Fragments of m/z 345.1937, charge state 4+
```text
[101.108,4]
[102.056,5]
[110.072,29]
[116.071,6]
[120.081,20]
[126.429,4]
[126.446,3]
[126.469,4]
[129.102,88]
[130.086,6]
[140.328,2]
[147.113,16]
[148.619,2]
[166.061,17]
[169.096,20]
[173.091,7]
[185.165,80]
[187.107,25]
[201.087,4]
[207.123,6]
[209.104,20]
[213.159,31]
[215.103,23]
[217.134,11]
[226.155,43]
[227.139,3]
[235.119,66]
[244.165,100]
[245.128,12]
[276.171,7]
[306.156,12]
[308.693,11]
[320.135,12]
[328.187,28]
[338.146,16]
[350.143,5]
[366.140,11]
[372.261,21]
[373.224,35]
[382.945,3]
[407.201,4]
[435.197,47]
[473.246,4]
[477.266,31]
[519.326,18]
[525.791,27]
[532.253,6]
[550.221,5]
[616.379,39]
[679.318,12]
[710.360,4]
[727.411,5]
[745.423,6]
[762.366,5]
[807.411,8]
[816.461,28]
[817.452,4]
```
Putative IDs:
1. LVDPHAEPFKPK: 99%
Mods: none
Molecular formula: C65H100N16O17
Calculated mass: 1376.7452 Da
Mass error: +0.3 ppm
Bond coverage: 10 of 11
Taxon: Sordaria macrospora
Residues the ladder does not order: L1-V2
Fragment ions:
* 101.11 = immonium K
* 102.06 = immonium E
* 110.07 = immonium H
* 120.08 = immonium F
* 129.10 = y1-H2O
* 130.09 = y1-NH3
* 147.11 = y1
* 173.09 = int. AE-CO
* 185.17 = a2
* 187.11 = int. VD-CO
* 201.09 = int. AE
* 207.12 = int. PH-CO
* 209.10 = int. HA
* 213.16 = b2
* 215.10 = int. VD
* 217.13 = int. PF-CO
* 226.16 = y2-H2O
* 227.14 = y2-NH3
* 235.12 = int. PH
* 244.17 = y2
* 245.13 = int. PF
* 276.17 = int. FK
* 306.16 = int. PHA
* 308.69 = y5^2
* 320.14 = int. HAE-H2O
* 328.19 = b3
* 338.15 = int. HAE
* 350.14 = int. DPH
* 372.26 = y3
* 373.22 = int. PFK
* 435.20 = int. PHAE
* 477.27 = y8^2
* 519.33 = y4
* 525.79 = y9^2
* 532.25 = int. PHAEP
* 616.38 = y5
* 679.32 = int. PHAEPF
* 727.41 = y6-H2O
* 745.42 = y6
* 762.37 = b7
* 816.46 = y7

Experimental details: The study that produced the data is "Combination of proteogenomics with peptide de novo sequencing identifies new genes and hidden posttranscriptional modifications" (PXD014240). The specimen is from Sordaria macrospora. Experimental condition: strain: R19027 (wild type); genotype: wild type; genome: PRJNA391581; material: mycelium; time: 7 days; medium: BMM liquid medium; method: trypsin digestion, pH 8. Digest: trypsin.